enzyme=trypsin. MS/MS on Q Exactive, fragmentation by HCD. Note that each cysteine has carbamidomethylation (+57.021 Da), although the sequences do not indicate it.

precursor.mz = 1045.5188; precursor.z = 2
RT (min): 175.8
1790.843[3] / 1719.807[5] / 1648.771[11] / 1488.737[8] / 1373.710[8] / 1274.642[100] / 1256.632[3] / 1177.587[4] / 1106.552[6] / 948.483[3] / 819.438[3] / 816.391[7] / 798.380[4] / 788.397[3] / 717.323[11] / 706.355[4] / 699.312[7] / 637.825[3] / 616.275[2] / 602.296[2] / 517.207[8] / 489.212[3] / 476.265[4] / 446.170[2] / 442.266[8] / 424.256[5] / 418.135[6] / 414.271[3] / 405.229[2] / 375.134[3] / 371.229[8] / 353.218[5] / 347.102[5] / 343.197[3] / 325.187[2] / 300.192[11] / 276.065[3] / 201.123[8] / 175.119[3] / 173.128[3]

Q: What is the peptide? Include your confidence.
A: {"SLVAACDVPAGTEITEAMVR": "near certain, 99%"}

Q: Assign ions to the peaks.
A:
| m/z | ion |
|---|---|
| 1274.642 | y12 |
| 717.323 | b7 |
| 1648.771 | y15 |
| 300.192 | b3 |
| 371.229 | b4 |
| 1488.737 | y14 |
| 1373.710 | y13 |
| 201.123 | b2 |
| 442.266 | b5 |
| 816.391 | b8 |
| 699.312 | b7-H2O |
| 1106.552 | y10 |
| 424.256 | b5-H2O |
| 1719.807 | y16 |
| 353.218 | b4-H2O |
| 347.102 | int(ACD) |
| 476.265 | y4 |
| 706.355 | y6 |
| 798.380 | b8-H2O |
| 1177.587 | y11 |
| 175.119 | y1 |
| 637.825 | y12²⁺ |
| 173.128 | a2 |
| 276.065 | int(CD) |
| 1256.632 | y12-H2O |
| 1790.843 | y17 |
| 375.134 | int(CDV) |
| 819.438 | y7 |
| 414.271 | a5 |
| 948.483 | y8 |
| 788.397 | a8 |
| 446.170 | int(ACDV) |
| 325.187 | int(VPAG) |
| 405.229 | y3 |
| 602.296 | b6 |

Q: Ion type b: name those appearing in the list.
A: b2, b3, b4, b5, b6, b7 and b8.

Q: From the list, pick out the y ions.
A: y1, y3, y4, y6, y7, y8, y10, y11, y12, y13, y14, y15, y16 and y17.

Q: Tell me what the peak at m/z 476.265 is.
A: The signal at m/z 476.265 is annotated y4: the last 4 residues (AMVR), charge 1+.